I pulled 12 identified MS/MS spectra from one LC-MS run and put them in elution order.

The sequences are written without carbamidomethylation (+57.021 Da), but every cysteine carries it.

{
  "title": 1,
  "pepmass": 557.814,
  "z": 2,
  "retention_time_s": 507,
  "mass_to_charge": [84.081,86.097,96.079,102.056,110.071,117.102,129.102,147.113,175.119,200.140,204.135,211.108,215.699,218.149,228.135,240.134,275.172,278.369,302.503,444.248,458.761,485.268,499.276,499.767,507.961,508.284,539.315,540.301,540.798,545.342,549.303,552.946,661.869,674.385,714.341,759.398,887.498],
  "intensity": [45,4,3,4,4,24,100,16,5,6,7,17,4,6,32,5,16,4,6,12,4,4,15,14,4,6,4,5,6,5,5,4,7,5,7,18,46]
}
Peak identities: 147.11 (y1) | 204.14 (y2) | 275.17 (y3) | 759.40 (y7) | 887.50 (y8) | 444.25 (y8++) | 508.28 (y9++) | 228.14 (b2) | 485.27 (b4) | 129.10 (y1-H2O) | 499.28 (y9-H2O++) | 499.77 (y9-NH3++) | 211.11 (b2-NH3) | 200.14 (a2) | 549.30 (p-NH3++) | 84.08 (immonium K-NH3) | 86.10 (immonium L/I) | 102.06 (immonium E)
Peptide matches:
  VQKENIQAGK - 99%

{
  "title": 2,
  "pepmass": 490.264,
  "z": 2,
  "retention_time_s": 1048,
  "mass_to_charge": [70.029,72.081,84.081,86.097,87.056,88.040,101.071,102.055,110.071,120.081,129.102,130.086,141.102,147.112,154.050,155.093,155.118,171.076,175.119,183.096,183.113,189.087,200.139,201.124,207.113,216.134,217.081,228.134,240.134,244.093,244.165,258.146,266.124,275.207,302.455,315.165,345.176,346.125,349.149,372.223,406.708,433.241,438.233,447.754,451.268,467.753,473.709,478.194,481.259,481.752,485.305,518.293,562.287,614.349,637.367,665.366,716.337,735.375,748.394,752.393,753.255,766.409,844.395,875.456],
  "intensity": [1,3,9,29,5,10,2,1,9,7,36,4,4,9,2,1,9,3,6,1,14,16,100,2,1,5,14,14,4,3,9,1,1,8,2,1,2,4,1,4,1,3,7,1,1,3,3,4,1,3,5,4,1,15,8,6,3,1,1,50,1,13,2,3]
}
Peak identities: 147.11 (y1) | 275.21 (y2) | 518.29 (y4) | 665.37 (y5) | 752.39 (y6) | 433.24 (y7++) | 228.13 (b2) | 315.17 (b3) | 129.10 (y1-H2O) | 130.09 (y1-NH3) | 87.06 (a1) | 200.14 (a2) | 481.26 (p-H2O++) | 481.75 (p-NH3++) | 183.11 (int IS-H2O) | 201.12 (int IS) | 240.13 (int EK-H2O) | 244.09 (int NE) | 258.15 (int EK) | 349.15 (int SFN) | 478.19 (int SFNE) | 84.08 (immonium K-NH3) | 86.10 (immonium L/I) | 102.06 (immonium E) | 120.08 (immonium F)
Peptide matches:
  NISFNEKK - 99%

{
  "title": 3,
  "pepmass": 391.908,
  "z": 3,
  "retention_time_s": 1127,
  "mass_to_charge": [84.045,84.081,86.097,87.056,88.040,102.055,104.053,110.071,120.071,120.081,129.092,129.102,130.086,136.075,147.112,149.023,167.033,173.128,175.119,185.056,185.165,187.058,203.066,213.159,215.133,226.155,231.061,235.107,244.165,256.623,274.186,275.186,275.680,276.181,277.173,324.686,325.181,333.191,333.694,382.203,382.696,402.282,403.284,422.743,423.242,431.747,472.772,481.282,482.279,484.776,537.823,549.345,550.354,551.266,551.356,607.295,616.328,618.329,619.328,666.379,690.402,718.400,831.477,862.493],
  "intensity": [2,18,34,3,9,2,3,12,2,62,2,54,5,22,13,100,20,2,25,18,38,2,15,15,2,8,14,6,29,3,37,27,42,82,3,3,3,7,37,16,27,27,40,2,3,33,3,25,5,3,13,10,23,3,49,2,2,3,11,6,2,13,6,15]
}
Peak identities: 147.11 (y1) | 244.17 (y2) | 862.49 (y7) | 431.75 (y7++) | 481.28 (y8++) | 537.82 (y9++) | 213.16 (b2) | 129.10 (y1-H2O) | 130.09 (y1-NH3) | 226.16 (y2-H2O) | 324.69 (y5-H2O++) | 422.74 (y7-H2O++) | 472.77 (y8-NH3++) | 185.17 (a2) | 619.33 (int PVREH) | 84.05 (immonium E-H2O) | 84.08 (immonium K-NH3) | 86.10 (immonium L/I) | 102.06 (immonium E) | 110.07 (immonium H) | 423.24 (y7-H2O++ isotope)
Peptide matches:
  VLVPVREHPK - 99%

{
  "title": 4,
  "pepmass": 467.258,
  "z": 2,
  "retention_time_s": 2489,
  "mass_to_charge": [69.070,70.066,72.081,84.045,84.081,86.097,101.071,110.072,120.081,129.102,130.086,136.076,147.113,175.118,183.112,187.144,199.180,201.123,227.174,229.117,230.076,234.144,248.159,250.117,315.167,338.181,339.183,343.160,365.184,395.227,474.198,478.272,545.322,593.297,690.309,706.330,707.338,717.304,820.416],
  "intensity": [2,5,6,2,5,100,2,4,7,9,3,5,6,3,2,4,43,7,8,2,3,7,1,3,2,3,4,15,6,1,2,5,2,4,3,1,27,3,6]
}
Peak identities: 147.11 (y1) | 234.14 (y2) | 365.18 (y3) | 478.27 (y4) | 593.30 (y5) | 707.34 (y6) | 820.42 (y7) | 227.17 (b2) | 129.10 (y1-H2O) | 130.09 (y1-NH3) | 690.31 (y6-NH3) | 199.18 (a2) | 201.12 (int DL-CO) | 229.12 (int DL) | 230.08 (int ND) | 343.16 (int IND) | 474.20 (int NDLM) | 84.08 (immonium K-NH3) | 86.10 (immonium L/I)
Peptide matches:
  IINDLMSK - 99%

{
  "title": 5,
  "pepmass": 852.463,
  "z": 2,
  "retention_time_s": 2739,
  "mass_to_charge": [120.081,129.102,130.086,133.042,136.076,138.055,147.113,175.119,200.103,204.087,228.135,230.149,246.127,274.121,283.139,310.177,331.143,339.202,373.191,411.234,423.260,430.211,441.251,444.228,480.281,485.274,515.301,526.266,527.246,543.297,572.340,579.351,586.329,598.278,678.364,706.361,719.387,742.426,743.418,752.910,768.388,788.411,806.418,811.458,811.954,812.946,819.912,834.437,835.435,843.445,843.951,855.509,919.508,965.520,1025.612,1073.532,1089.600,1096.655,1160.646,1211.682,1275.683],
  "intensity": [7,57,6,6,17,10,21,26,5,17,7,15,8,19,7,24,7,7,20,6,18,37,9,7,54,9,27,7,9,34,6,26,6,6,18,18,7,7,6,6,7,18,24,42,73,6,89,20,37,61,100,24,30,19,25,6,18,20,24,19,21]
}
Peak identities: 175.12 (y1) | 719.39 (y6) | 806.42 (y7) | 919.51 (y8) | 1089.60 (y10) | 1160.65 (y11) | 1275.68 (y12) | 752.91 (y14++) | 200.10 (b2) | 788.41 (y7-H2O) | 855.51 (y8-CH4SO) | 1025.61 (y10-CH4SO) | 283.14 (b3-H2O) | 411.23 (b4-H2O) | 526.27 (b5-H2O) | 527.25 (b5-NH3) | 598.28 (b6-NH3) | 768.39 (b8-NH3) | 843.45 (p-H2O++) | 843.95 (p-NH3++)
Peptide matches:
  QATKDAGIISGLQVM[Oxidation]R - 99%

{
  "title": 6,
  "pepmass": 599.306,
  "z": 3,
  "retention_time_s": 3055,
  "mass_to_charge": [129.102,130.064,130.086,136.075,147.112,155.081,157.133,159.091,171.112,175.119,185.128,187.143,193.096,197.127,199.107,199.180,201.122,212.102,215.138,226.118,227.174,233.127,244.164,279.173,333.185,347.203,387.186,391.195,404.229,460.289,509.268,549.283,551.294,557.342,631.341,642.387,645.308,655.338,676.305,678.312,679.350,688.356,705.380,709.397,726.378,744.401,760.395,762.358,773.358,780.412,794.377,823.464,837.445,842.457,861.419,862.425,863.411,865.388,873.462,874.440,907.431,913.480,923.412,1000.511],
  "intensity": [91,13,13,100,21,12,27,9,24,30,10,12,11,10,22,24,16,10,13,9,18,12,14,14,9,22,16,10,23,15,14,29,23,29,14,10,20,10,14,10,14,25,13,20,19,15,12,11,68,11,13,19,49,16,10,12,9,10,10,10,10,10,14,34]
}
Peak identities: 175.12 (y1) | 333.19 (y3) | 404.23 (y4) | 551.29 (y5) | 679.35 (y6) | 794.38 (y7) | 923.41 (y8) | 347.20 (b3) | 760.40 (b7)
Peptide matches:
  FAKVEQGLEDQFATGR - 90%

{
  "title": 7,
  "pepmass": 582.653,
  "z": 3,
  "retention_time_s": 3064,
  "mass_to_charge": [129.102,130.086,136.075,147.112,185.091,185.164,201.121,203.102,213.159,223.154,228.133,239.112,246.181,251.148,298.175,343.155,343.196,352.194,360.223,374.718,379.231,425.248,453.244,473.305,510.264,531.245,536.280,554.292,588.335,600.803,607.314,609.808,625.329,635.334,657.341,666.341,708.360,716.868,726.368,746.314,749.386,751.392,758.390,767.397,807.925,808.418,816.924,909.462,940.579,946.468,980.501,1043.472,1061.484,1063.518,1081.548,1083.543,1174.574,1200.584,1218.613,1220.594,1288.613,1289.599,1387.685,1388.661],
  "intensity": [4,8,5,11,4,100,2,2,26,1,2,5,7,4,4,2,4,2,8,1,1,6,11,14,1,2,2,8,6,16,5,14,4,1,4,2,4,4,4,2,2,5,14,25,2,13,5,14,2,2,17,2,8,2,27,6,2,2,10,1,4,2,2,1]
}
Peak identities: 147.11 (y1) | 246.18 (y2) | 360.22 (y3) | 473.31 (y4) | 588.34 (y5) | 751.39 (y6) | 808.42 (y7) | 909.46 (y8) | 980.50 (y9) | 1081.55 (y10) | 1218.61 (y11) | 609.81 (y11++) | 666.34 (y12++) | 716.87 (y13++) | 767.40 (y14++) | 816.92 (y15++) | 213.16 (b2) | 129.10 (y1-H2O) | 130.09 (y1-NH3) | 343.20 (y3-NH3) | 1200.58 (y11-H2O) | 600.80 (y11-H2O++) | 657.34 (y12-H2O++) | 708.36 (y13-NH3++) | 758.39 (y14-H2O++) | 807.93 (y15-H2O++) | 374.72 (b7-H2O++) | 185.16 (a2) | 185.09 (int TT-H2O) | 201.12 (int VT) | 203.10 (int TT) | 223.15 (int LH-CO) | 228.13 (int LN) | 239.11 (int HT) | 251.15 (int LH) | 352.19 (int TLH) | 453.24 (int TTLH) | 136.08 (immonium Y)
Peptide matches:
  LVTTLHTATGYDLNVK - 99%

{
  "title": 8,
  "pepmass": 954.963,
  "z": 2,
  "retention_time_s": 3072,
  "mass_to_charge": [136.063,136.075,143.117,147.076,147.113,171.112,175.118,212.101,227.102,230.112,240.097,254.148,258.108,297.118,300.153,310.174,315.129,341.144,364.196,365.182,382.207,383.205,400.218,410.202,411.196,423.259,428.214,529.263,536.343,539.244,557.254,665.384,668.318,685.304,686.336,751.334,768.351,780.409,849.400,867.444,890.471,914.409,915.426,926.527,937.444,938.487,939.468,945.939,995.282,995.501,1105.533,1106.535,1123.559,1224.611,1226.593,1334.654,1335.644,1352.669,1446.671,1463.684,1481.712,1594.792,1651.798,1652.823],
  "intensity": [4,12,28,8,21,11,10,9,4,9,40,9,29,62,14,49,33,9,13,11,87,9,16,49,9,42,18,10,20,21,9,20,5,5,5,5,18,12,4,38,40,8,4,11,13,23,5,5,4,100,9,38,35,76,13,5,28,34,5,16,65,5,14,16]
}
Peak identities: 147.11 (y1) | 310.17 (y2) | 423.26 (y3) | 536.34 (y4) | 665.38 (y5) | 780.41 (y6) | 867.44 (y7) | 938.49 (y8) | 995.50 (y9) | 1123.56 (y10) | 1224.61 (y11) | 1352.67 (y12) | 1481.71 (y13) | 1594.79 (y14) | 1651.80 (y15) | 258.11 (b2) | 315.13 (b3) | 428.21 (b4) | 557.25 (b5) | 685.30 (b6) | 914.41 (b8) | 1105.53 (y10-H2O) | 1106.54 (y10-NH3) | 1334.65 (y12-H2O) | 1335.64 (y12-NH3) | 668.32 (y12-NH3++) | 1463.68 (y13-H2O) | 240.10 (b2-H2O) | 297.12 (b3-H2O) | 410.20 (b4-H2O) | 539.24 (b5-H2O) | 768.35 (b7-H2O) | 230.11 (a2) | 400.22 (a4) | 529.26 (a5) | 143.12 (int GI-CO) | 171.11 (int GI) | 300.15 (int GIE) | 136.08 (immonium Y)
Peptide matches:
  EQGIEQTQGASDEILYK - 99%

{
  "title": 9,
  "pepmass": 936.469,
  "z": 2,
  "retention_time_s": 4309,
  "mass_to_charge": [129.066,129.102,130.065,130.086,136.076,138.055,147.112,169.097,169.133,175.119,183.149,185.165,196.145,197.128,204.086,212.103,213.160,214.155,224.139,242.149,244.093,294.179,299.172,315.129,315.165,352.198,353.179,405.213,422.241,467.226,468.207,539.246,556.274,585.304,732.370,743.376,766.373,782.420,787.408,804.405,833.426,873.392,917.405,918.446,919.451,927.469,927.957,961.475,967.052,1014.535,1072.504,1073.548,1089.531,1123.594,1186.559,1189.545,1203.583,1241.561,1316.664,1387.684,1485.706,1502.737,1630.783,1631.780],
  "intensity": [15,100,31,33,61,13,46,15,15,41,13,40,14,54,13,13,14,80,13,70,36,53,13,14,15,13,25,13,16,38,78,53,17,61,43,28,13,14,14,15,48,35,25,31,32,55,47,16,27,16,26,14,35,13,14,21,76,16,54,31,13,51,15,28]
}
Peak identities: 147.11 (y1) | 294.18 (y2) | 422.24 (y3) | 585.30 (y4) | 732.37 (y5) | 833.43 (y6) | 961.48 (y7) | 1089.53 (y8) | 1203.58 (y9) | 1316.66 (y10) | 1387.68 (y11) | 1502.74 (y12) | 1630.78 (y13) | 242.15 (b2) | 556.27 (b5) | 129.10 (y1-H2O) | 130.09 (y1-NH3) | 405.21 (y3-NH3) | 1072.50 (y8-NH3) | 1186.56 (y9-NH3) | 1485.71 (y12-NH3) | 224.14 (b2-H2O) | 352.20 (b3-H2O) | 353.18 (b3-NH3) | 467.23 (b4-H2O) | 468.21 (b4-NH3) | 539.25 (b5-NH3) | 766.37 (b7-NH3) | 214.16 (a2) | 927.47 (p-H2O++) | 927.96 (p-NH3++) | 244.09 (int QD) | 299.17 (int ALN) | 315.13 (int QDA) | 136.08 (immonium Y) | 1631.78 (y13 isotope)
Peptide matches:
  QIQDALNQQTFYQFK - 99%

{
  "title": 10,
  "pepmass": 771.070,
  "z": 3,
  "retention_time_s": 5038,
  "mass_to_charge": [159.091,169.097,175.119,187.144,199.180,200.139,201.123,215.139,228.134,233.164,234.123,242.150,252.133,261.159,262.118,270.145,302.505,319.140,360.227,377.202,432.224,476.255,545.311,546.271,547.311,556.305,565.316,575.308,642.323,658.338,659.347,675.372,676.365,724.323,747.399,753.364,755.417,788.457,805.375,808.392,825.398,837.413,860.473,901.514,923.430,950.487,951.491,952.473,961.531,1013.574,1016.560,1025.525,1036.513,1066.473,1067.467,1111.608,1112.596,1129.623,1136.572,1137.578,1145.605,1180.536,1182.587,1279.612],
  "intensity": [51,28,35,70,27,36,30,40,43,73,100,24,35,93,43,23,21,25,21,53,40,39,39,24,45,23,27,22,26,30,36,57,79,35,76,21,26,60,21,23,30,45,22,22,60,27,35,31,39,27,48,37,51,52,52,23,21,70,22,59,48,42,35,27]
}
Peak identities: 476.26 (y4) | 575.31 (y5) | 676.37 (y6) | 747.40 (y7) | 860.47 (y8) | 961.53 (y9) | 1129.62 (y11) | 565.32 (y11++) | 261.16 (b2) | 360.23 (b3) | 1182.59 (b11) | 1111.61 (y11-H2O) | 1112.60 (y11-NH3) | 556.31 (y11-H2O++) | 233.16 (a2) | 252.13 (int PAT-H2O) | 270.15 (int PAT)
Peptide matches:
  IFVSFLGM[Oxidation]DGVPATLATVSNQK - 90%

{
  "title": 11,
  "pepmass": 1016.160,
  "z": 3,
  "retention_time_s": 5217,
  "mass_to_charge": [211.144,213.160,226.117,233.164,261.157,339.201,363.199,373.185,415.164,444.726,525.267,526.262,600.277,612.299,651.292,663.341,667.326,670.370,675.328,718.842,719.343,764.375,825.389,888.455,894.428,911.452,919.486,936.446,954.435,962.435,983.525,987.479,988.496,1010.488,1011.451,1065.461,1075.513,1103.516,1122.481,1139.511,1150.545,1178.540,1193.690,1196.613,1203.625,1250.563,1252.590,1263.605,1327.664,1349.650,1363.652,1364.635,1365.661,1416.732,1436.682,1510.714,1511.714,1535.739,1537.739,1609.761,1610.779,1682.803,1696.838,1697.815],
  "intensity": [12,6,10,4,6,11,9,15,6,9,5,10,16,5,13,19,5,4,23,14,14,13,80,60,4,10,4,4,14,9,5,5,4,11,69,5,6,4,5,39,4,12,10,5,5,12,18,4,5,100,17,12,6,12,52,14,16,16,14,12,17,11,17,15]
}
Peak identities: 363.20 (y3) | 526.26 (y4) | 825.39 (y7) | 954.44 (y8) | 1011.45 (y9) | 1139.51 (y10) | 1252.59 (y11) | 1349.65 (y12) | 675.33 (y12++) | 1436.68 (y13) | 718.84 (y13++) | 1535.74 (y14) | 1682.80 (y15) | 600.28 (b6) | 1103.52 (b10) | 1250.56 (b11) | 1363.65 (b12) | 1510.71 (b13) | 1609.76 (b14) | 1696.84 (b15) | 1122.48 (y10-NH3) | 226.12 (b5-H2O++) | 1150.55 (b21-H2O++) | 211.14 (int PI) | 233.16 (int FI-CO) | 261.16 (int FI) | 339.20 (int PIQ) | 373.19 (int PFQ) | 415.16 (int PEGM) | 525.27 (int PIQGE) | 651.29 (int PFQMF) | 764.38 (int PFQMFI) | 719.34 (y13++ isotope) | 1511.71 (b13 isotope)
Peptide matches:
  GKPEGMPFQMFIFVSPIQGEPMAYTSR as its M+1 isotope - 90%

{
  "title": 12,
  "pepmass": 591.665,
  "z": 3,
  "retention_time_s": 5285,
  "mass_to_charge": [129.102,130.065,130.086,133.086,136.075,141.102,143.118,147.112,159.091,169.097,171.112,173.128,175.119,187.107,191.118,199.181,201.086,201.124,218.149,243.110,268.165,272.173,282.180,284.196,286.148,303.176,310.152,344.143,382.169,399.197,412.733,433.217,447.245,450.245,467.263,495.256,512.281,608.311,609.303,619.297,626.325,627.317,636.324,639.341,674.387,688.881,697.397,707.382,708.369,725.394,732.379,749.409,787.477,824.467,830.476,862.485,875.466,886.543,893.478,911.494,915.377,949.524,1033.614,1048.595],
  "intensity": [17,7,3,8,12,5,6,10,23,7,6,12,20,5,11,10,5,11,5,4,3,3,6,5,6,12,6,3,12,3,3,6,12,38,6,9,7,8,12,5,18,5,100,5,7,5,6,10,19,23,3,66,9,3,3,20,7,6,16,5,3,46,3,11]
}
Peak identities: 175.12 (y1) | 303.18 (y2) | 450.25 (y3) | 636.32 (y4) | 749.41 (y5) | 862.49 (y6) | 949.52 (y7) | 1048.60 (y8) | 243.11 (b2) | 399.20 (b4) | 512.28 (b5) | 626.33 (b7) | 725.39 (b8) | 824.47 (b9) | 911.49 (b10) | 286.15 (y2-NH3) | 433.22 (y3-NH3) | 619.30 (y4-NH3) | 310.15 (y4-NH3++) | 732.38 (y5-NH3) | 382.17 (b4-NH3) | 495.26 (b5-NH3) | 608.31 (b7-H2O) | 609.30 (b7-NH3) | 707.38 (b8-H2O) | 708.37 (b8-NH3) | 893.48 (b10-H2O) | 697.40 (a8) | 143.12 (int GI-CO) | 169.10 (int VS-H2O) | 171.11 (int GI) | 173.13 (int SL-CO) | 187.11 (int VS) | 201.12 (int SL) | 159.09 (immonium W)
Peptide matches:
  QNVGIGGVVSLLWFQR - 99%

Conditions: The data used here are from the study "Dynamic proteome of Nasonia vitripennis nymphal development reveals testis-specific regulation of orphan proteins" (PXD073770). organism=Nasonia vitripennis. The digest was prepared with trypsin. The instrument in this experiment was Q Exactive HF.